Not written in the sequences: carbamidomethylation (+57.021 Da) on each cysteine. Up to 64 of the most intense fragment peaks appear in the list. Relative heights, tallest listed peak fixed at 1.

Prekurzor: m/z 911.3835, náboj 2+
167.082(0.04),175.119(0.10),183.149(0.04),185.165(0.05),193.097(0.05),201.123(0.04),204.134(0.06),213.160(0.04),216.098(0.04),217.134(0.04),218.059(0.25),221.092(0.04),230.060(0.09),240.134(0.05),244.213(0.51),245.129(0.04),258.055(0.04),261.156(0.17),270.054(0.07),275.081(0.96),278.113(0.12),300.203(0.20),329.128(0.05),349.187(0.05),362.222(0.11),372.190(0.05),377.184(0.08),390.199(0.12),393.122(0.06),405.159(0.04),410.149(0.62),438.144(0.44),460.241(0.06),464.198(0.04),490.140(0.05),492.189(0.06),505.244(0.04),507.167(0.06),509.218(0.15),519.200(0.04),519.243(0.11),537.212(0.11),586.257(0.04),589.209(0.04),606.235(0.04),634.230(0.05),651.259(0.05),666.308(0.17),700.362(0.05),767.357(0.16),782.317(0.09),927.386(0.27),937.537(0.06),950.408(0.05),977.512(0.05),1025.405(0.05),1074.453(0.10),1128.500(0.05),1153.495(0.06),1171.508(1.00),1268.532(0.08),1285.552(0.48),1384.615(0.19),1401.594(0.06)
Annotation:
mz,ion
193.097,internal GY-CO
204.134,y2
217.134,internal PF-CO
218.059,b2
221.092,internal GY
245.129,internal PF
261.156,y3
275.081,b3
278.113,internal GGY
372.190,y4-H2O
377.184,internal YVN
390.199,y4
405.159,internal PFC
410.149,a4
438.144,b4
464.198,y8 2+
509.218,a5
519.200,b5-H2O
519.243,y5
537.212,b5
586.257,y10 2+
634.230,b6-NH3
651.259,b6
666.308,y6
767.357,y7
782.317,internal PFCTFE
927.386,y8
1074.453,y9
1153.495,y10-H2O
1171.508,y10
1268.532,y11-NH3
1285.552,y11
1384.615,y12
Candidate: CGGYVNPFCTFEEGGK
Conf.: 99%
Precursor error: +1.4 ppm
Share of listed intensity explained: 73%
Cleavages seen: 13 of 15

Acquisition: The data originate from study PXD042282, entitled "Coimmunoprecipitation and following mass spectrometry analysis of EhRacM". Material from Entamoeba histolytica HM-1:IMSS was analysed. The protease here was trypsin. Spectra from Orbitrap Fusion Lumos.